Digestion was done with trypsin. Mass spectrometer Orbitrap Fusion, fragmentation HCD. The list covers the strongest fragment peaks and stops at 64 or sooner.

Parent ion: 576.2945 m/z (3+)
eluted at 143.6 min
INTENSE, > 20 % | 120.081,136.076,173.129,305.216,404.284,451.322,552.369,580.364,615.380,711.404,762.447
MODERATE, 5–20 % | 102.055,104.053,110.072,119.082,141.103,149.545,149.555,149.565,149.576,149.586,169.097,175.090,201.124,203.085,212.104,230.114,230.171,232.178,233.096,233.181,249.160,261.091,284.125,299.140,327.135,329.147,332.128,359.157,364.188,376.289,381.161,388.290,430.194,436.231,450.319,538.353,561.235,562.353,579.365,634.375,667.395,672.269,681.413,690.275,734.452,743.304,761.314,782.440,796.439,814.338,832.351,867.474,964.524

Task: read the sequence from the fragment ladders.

Precursor (3+) at m/z 576.2945: neutral mass 1725.862 Da.

y ladder (C-terminus first), start = water + proton (19.018):
y1 451.322: +432.304 = K(+304.21)
y2 580.364: +129.042 = E
y3 711.404: +131.040 = M
y4 782.440: +71.036 = A
Last y -> MH+ (whole peptide): 944.43 = an unresolved gap

b series, read from the N-terminus, starting from a proton (1.007):
b2 230.114: +229.107 = a gap that fits Q + T (order open)
b3 359.157: +129.043 = E
b4 430.194: +71.037 = A
b5 561.235: +131.041 = M
b6 690.275: +129.040 = E
b7 761.314: +71.039 = A
b8 832.351: +71.037 = A

From b 832.351, y 782.440 and the neutral mass: 113.09 = L/I

That gives (229.107 Da)EAMEAALAMEK(+304.21); these steps do not settle the rest. Mass does not tell L from I, so L stands for either.

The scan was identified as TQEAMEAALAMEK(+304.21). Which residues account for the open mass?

TQ weighs 229.106, for the gap of 229.107.
Whole peptide: calculated 1725.860 Da, measured 1725.862.

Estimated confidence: almost certain
Peaks accounted for:
y1 451.322
y2 580.364
y3 711.404
y4 782.440
b2 230.114
b3 359.157
b4 430.194
b5 561.235
b6 690.275
b7 761.314
b8 832.351
y2-H2O 562.353
b2-H2O 212.104
b6-H2O 672.269
b7-H2O 743.304
b8-H2O 814.338
int(QEA) 329.147
int(EAM) 332.128
imm. E 102.055
imm. M 104.053
cleaved tag 305.216